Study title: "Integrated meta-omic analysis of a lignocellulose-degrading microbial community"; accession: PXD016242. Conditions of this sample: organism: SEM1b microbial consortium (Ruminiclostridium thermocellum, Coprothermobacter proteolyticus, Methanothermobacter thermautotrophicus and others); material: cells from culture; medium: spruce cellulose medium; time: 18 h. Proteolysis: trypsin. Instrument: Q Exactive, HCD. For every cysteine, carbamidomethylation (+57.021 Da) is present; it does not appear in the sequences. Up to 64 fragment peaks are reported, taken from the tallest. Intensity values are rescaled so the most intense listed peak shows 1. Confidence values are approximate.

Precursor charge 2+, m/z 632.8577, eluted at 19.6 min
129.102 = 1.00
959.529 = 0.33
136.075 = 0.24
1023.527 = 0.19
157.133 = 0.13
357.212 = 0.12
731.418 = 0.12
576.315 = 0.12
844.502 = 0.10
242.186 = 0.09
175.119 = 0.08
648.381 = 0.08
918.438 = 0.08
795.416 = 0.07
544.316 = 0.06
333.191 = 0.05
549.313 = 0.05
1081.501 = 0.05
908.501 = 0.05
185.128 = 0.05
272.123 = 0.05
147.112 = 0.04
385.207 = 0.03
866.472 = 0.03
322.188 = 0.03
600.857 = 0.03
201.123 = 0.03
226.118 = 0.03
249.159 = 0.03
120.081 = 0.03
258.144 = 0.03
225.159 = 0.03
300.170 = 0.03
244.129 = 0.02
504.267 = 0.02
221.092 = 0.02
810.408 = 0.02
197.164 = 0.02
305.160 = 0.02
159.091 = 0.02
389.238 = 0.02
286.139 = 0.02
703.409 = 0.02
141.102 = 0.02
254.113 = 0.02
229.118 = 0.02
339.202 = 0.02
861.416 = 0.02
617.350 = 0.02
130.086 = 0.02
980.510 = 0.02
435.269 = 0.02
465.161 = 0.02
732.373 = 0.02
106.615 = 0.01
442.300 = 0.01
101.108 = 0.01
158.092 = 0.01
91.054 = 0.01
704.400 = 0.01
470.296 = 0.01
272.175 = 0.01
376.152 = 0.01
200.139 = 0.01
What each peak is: 175.119 (y1 +R), 322.188 (y2 +F), 435.269 (y3 +I), 549.313 (y4 +N), 648.381 (y5 +V), 795.416 (y6 +M(ox)), 908.501 (y7 +I), 1023.527 (y8 +D), 576.315 (y9^2+ +K), 242.186 (b2 +LK), 357.212 (b3 +D), 470.296 (b4 +I), 158.092 (y1-NH3), 305.160 (y2-NH3), 731.418 (y6-CH4SO), 844.502 (y7-CH4SO), 959.529 (y8-CH4SO), 544.316 (y9-CH4SO^2+), 225.159 (b2-NH3), 339.202 (b3-H2O), 442.300 (a4), 600.857 (precursor-CH4SO^2+), 376.152 (int(DIM(ox))), 101.108 (immonium K), 120.081 (immonium F)
Suggested sequence: LKDIM(ox)VNIFR (99%)
Modified residues: oxidation on M5
Calculated mass: 1263.7009 Da
Matched intensity: 42%
Bond coverage: 9 of 9
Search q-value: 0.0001
Neutral mass: 1263.701 Da
Residues whose order the peaks leave open: none